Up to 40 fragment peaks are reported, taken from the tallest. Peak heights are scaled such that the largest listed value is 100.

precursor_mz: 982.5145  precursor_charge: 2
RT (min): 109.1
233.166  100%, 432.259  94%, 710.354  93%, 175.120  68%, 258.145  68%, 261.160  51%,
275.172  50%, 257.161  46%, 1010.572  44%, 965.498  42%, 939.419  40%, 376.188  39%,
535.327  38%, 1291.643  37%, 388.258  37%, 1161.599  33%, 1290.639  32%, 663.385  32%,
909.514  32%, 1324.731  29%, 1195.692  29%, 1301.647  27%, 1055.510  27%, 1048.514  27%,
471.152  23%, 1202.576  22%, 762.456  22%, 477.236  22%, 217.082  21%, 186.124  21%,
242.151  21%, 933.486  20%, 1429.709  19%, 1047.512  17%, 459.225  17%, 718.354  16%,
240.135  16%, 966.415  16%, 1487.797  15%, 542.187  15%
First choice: FLDTYEK(+57.02)TFVQFLQK (0.90)
Modifications: carbamidomethylation on K7; Formula: C94H138N20O26; Monoisotopic mass: 1963.0091 Da; Precursor mass error: +2.7 ppm; Bond coverage: 12 of 14; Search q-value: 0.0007; Order not shown by the fragments: F1-L2, Q14-K15
Ion assignments: 233.166 (a2) | 258.145 (y2-NH3) | 261.160 (b2) | 275.172 (y2) | 257.161 (y2-H2O) | 1010.572 (y8) | 376.188 (b3) | 535.327 (y4) | 388.258 (y3) | 663.385 (y5) | 1324.731 (y10) | 1195.692 (y9) | 1301.647 (b10) | 1055.510 (b8) | 1202.576 (b9) | 762.456 (y6) | 477.236 (b4) | 217.082 (internal-DT) | 242.151 (internal-LQ) | 1429.709 (b11) | 459.225 (b4-H2O) | 1487.797 (y11)

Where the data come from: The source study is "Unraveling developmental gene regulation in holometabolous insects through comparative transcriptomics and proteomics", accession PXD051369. Sampled organism(s): Bombyx mori. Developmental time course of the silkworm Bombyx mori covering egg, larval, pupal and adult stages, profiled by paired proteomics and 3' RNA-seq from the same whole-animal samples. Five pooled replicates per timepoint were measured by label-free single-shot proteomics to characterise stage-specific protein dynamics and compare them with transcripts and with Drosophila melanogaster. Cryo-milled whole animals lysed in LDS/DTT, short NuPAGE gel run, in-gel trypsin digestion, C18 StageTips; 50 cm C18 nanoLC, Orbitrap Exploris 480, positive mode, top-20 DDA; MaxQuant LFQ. Sample details: material: whole animal; time: pupa, day 3 post-pupation; stage: pupa. The proteins were cleaved with trypsin. The mass spectrometer used was Orbitrap Exploris 480, with HCD as the fragmentation method.